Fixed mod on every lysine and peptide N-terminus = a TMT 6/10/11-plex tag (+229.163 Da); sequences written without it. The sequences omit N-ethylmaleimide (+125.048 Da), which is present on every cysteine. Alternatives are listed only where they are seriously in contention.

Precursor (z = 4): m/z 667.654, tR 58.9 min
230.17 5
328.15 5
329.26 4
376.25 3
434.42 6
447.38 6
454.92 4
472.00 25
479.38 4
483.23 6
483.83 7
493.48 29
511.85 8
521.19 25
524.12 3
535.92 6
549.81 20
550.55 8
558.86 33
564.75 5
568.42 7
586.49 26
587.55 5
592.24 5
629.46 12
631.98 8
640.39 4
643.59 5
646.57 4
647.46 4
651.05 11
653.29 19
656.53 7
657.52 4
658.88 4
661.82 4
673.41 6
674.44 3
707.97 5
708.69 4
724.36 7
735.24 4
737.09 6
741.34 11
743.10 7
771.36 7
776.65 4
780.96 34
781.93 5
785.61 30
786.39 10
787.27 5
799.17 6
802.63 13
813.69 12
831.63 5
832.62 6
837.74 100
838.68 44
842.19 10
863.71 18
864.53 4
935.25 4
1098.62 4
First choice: VLKGEIPWSQELRPEAK (prob. 99%)
Modifications: only the fixed ones; Matched intensity: 25%; Backbone bonds with an ion: 8 of 16; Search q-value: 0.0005; Precursor neutral mass: 2666.587 Da
Peak identities:
376.25,y1
447.38,y2
472.00,y6++
493.48,b5++
549.81,b6++
673.41,y4
674.44,y4 iso1
741.34,b15+++
785.61,y11++
799.17,b10++
842.19,y12++
863.71,b11++
935.25,y14++
1098.62,b6

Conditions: The biological source of the sample is Mus musculus. The enzyme used for digestion was trypsin. How were the spectra acquired? On LTQ Orbitrap Velos, using CID. Fragment m/z values are accurate only to about 0.5.